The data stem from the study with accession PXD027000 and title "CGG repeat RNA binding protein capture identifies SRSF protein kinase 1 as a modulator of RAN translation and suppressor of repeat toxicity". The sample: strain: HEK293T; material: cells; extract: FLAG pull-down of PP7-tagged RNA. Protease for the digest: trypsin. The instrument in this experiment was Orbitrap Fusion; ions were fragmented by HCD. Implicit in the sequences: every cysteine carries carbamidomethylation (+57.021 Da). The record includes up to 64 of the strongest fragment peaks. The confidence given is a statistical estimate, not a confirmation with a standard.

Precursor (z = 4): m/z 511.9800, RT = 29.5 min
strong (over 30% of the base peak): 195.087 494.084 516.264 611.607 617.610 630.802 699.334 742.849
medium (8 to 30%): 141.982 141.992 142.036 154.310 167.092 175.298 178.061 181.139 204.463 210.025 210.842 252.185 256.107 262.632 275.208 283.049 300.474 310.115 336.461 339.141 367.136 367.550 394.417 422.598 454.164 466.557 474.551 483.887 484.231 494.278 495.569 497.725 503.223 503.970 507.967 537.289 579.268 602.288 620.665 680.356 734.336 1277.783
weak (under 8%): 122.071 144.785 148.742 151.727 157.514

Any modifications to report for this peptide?
Yes, it has a heavy SILAC label on R15 and a heavy SILAC label on R19.

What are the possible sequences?
GHDGGHSHGGDMSNR[Label:13C(6)]PVCR[Label:13C(6)]
Match confidence: high

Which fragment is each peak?
| m/z | ion |
|---|---|
| 167.09 | a2+ |
| 181.14 | y1+ |
| 195.09 | b2+ |
| 310.12 | b3+ |
| 339.14 | a4+ |
| 367.14 | b4+ |
| 466.56 | y12+++ |
| 495.57 | y13+++ |
| 497.73 | y18++++ |
| 516.26 | y8++ |
| 537.29 | y4+ |
| 579.27 | y16+++ |
| 602.29 | y10++ |
| 617.61 | y17+++ |
| 630.80 | y11++ |
| 699.33 | y12++ |
| 734.34 | y13-NH3++ |
| 742.85 | y13++ |